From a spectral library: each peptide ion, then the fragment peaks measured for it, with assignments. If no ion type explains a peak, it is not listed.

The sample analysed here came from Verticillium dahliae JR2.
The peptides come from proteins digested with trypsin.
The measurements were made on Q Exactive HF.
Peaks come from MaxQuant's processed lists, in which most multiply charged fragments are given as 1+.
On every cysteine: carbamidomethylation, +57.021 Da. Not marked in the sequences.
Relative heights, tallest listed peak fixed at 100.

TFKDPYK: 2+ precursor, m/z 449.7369
(70.066 14%) = immonium P;
(74.061 19%) = a1;
(84.081 31%) = immonium K-17;
(120.081 21%) = immonium F;
(129.102 76%) = y1-18;
(130.087 25%) = y1-17;
(136.076 18%) = immonium Y;
(147.113 43%) = y1;
(221.129 100%) = a2;
(233.129 20%) = int. PY-28;
(244.129 12%) = int. KD;
(249.125 12%) = b2;
(261.124 15%) = int. PY;
(276.169 5%) = int. FK;
(292.166 2%) = y2-18;
(310.176 18%) = y2;
(341.185 2%) = int. KDP;
(377.218 2%) = b3;
(389.218 2%) = y3-18;
(391.198 3%) = int. FKD;
(399.214 10%) = y6^2;
(407.229 83%) = y3;
(440.730 2%) = p-18^2;
(474.233 8%) = b4-18;
(492.245 43%) = b4;
(504.244 5%) = y4-18;
(522.257 17%) = y4;
(650.350 31%) = y5;
(797.415 6%) = y6
Confidence: 99%